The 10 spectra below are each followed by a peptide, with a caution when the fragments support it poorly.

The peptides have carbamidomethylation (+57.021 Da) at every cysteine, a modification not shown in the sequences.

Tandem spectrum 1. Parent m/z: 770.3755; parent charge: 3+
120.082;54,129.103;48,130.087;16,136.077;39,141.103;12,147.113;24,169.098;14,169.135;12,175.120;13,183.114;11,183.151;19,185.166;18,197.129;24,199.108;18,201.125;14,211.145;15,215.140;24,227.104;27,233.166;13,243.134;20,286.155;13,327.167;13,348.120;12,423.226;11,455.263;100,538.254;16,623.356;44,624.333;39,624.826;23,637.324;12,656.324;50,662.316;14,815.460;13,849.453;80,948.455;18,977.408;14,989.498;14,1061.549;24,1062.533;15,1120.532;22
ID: VWFGNEEDLEQLPEPAPPNK - fairly confident
Elemental formula: C105H153N25O34
Monoisotopic mass: 2308.1012 Da
Protein's organism: Arabidopsis thaliana
Peak labels: immonium F 120.082, y1-H2O 129.103, y1-NH3 130.087, y1 147.113, b2 286.155, y4 455.263, y6 623.356, y8 849.453, b8 977.408

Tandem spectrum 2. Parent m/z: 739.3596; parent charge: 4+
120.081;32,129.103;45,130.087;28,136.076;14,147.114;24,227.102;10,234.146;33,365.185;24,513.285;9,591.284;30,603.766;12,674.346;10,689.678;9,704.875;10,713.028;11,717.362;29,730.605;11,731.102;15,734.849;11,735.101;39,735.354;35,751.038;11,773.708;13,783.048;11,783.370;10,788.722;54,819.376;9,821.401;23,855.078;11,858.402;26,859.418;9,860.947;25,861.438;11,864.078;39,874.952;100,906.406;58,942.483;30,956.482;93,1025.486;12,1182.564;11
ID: RLENFGFIQFRPGGEYHSNNPEMSK - fairly confident
Elemental formula: C131H192N38O39S
Monoisotopic mass: 2953.3930 Da
Peak labels: immonium F 120.081, y1-H2O 129.103, y1-NH3 130.087, immonium Y 136.076, y1 147.114, PE internal 227.102, y2 234.146, y3 365.185, b4 513.285, y5 591.284, y10^2 603.766, b11^2 704.875, b6 717.362, precursor-H2O^4 734.849, precursor-NH3^4 735.101, precursor-NH3^4 iso1 735.354, b20^3 788.722, y7 819.376, b22^3 864.078, b15^2 874.952, y8 906.406, b16^2 956.482, b20^2 1182.564

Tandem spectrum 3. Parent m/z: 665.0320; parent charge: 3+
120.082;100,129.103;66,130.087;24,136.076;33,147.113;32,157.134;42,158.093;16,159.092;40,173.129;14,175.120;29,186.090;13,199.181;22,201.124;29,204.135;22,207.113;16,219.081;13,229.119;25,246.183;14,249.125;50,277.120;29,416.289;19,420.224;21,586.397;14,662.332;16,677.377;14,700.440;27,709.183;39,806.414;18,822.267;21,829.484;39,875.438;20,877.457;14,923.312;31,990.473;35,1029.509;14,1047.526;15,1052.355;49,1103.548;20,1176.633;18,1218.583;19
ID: AINAAHVEATSVENGIGIVK - fairly confident
Elemental formula: C86H145N25O29
Monoisotopic mass: 1992.0640 Da
Peak labels: y1-H2O 129.103, y1-NH3 130.087, y1 147.113, a2 157.134, y2 246.183, y4 416.289, y6 586.397, b7 677.377, y7 700.440, b8 806.414, y8 829.484, b9 877.457, b11-H2O 1047.526

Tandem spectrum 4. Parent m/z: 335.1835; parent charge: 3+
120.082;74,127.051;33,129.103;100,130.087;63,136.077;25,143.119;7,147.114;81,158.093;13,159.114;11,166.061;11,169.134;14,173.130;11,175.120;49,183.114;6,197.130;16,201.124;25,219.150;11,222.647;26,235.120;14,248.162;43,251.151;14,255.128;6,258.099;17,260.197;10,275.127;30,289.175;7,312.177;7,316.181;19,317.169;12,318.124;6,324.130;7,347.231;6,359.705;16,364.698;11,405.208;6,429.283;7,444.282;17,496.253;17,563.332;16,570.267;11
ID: GDLHHPVTK - confident
Elemental formula: C44H70N14O13
Monoisotopic mass: 1002.5247 Da
Peak labels: y1-H2O 129.103, y1-NH3 130.087, y1 147.114, y4^2 222.647, y2 248.162, y3 347.231, y6^2 359.705, y4 444.282, y5-H2O 563.332

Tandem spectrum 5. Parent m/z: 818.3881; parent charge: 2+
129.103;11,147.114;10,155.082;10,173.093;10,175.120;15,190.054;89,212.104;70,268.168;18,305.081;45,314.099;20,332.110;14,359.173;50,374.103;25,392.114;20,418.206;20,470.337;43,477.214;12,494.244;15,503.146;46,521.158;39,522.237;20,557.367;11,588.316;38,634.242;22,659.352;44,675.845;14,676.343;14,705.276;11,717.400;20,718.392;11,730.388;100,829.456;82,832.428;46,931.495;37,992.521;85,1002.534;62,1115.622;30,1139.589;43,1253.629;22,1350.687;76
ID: (ac)-M(ox)DSEIAVDCSPLLK - confident
Elemental formula: C68H114N16O26S2
Monoisotopic mass: 1634.7532 Da
Peak labels: y1-H2O 129.103, y1 147.114, b1 190.054, b2 305.081, DSE-H2O internal 314.099, DSE internal 332.110, b3-H2O 374.103, b3 392.114, y4 470.337, b4-H2O 503.146, b4 521.158, y5 557.367, b5 634.242, b6 705.276, y6 717.400, y7 832.428, y8 931.495, y9 1002.534, y10 1115.622

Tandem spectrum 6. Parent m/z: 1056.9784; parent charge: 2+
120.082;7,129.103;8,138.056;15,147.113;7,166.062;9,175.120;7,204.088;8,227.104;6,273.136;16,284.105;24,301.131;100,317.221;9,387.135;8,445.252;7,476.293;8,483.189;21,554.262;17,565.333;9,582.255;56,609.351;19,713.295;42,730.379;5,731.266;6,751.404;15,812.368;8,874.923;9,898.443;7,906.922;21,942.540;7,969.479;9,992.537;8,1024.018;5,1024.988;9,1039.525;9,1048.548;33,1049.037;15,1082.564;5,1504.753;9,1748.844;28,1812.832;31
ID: YHPECSEQLAM(ox)GETFGIK - fairly confident
Elemental formula: C91H137N23O31S2
Monoisotopic mass: 2111.9292 Da
Peak labels: immonium F 120.082, y1-H2O 129.103, y1 147.113, a2 273.136, b2 301.131, y3 317.221, PEC internal 387.135, y5 565.333, y7 751.404, y16-CH4SO^2 874.923, y8 898.443, y16^2 906.922, y9 969.479, precursor-CH4SO^2 1024.988, y10 1082.564, y16 1812.832

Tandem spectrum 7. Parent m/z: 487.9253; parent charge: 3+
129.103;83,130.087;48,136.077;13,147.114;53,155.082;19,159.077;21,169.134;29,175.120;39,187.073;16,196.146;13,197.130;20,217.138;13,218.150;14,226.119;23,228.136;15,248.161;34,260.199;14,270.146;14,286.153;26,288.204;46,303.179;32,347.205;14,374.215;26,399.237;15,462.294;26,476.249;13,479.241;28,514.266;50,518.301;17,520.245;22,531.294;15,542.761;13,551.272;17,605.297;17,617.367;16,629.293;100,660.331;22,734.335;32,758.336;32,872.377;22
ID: REIDDENKTLTK - confident
Elemental formula: C60H104N18O24
Monoisotopic mass: 1460.7471 Da
Peak labels: y1-H2O 129.103, y1-NH3 130.087, y1 147.114, y2 248.161, b2 286.153, b3 399.237, y4 462.294, b4 514.266, b9^2 551.272, b5 629.293, b6 758.336, b7 872.377

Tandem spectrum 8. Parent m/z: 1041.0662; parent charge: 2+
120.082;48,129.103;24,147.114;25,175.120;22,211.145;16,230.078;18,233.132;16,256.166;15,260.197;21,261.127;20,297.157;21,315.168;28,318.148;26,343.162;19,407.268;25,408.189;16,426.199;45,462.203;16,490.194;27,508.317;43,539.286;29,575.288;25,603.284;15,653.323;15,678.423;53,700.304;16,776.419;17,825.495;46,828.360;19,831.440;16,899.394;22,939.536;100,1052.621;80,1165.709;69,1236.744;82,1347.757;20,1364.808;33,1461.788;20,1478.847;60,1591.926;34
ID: GDGLM(ox)LNQALINFGLTFLK - confident
Elemental formula: C95H153N23O27S
Monoisotopic mass: 2080.1027 Da
Peak labels: immonium F 120.082, y1-H2O 129.103, y1 147.114, b3 230.078, LM(ox)-CO internal 233.132, y2 260.197, LM(ox) internal 261.127, a4 315.168, GLM(ox) internal 318.148, b4 343.162, y3 407.268, b5-CH4SO 426.199, y4 508.317, b6-CH4SO 539.286, a6 575.288, b6 603.284, y6 678.423, b7-NH3 700.304, y7 825.495, b8-NH3 828.360, b9-NH3 899.394, y8 939.536, y9 1052.621, y10 1165.709, y11 1236.744, y12 1364.808, y13 1478.847, y14 1591.926

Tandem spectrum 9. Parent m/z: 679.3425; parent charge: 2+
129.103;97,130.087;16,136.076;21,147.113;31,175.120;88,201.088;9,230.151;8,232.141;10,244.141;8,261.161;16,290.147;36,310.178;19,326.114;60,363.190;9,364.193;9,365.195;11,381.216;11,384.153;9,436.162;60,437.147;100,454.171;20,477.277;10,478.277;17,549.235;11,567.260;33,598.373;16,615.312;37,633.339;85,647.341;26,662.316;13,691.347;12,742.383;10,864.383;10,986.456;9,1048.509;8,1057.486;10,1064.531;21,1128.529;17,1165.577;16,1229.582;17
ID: KTAAEDTM(ox)LAYK - tentative; alternatively KTAAEDTM(ox)IAYK - tentative
Peak labels for the leading candidate: y1-H2O 129.103, y1-NH3 130.087, immonium Y 136.076, y1 147.113, b2 230.151, y2 310.178, y3-NH3 364.193, y3 381.216, y4-NH3 477.277, precursor-CH4SO^2 647.341, y6 742.383, b8 864.383, y8 986.456, b10 1048.509, y9 1057.486, y10-CH4SO 1064.531, y10 1128.529, y11-CH4SO 1165.577, y11 1229.582

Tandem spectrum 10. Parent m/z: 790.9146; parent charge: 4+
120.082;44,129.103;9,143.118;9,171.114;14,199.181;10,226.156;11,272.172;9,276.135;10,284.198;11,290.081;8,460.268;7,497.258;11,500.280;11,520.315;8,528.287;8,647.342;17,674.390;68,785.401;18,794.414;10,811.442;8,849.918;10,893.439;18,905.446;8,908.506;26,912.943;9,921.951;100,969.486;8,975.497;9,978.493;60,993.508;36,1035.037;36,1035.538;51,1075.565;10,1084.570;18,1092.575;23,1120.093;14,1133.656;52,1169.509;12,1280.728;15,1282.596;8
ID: LGLTDFFQAVILGSECEFPKPHPGPYLK - confident
Elemental formula: C149H222N34O40S
Monoisotopic mass: 3159.6103 Da
Peak labels: immonium F 120.082, y1-H2O 129.103, a2 143.118, b2 171.114, PK internal 226.156, FQ internal 276.135, b3 284.198, EC internal 290.081, PKPH internal 460.268, b5 500.280, y4 520.315, PGPYL internal 528.287, b6 647.342, y6 674.390, y13^2 785.401, b7 794.414, y7 811.442, y14^2 849.918, y15^2 893.439, b8-NH3 905.446, y8 908.506, y16-H2O^2 912.943, y16^2 921.951, y17-H2O^2 969.486, b9-H2O 975.497, y17^2 978.493, b9 993.508, y18^2 1035.037, y18^2 iso1 1035.538, y19^2 1084.570, b10 1092.575, y20^2 1120.093, y10 1133.656, y11 1280.728

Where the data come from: Species of origin: Arabidopsis thaliana. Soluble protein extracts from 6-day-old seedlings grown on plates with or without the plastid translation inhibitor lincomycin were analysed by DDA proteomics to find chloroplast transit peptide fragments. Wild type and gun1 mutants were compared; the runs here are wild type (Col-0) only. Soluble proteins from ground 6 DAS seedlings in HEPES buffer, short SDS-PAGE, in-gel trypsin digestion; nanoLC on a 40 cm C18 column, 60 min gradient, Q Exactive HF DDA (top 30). The digesting enzyme was trypsin.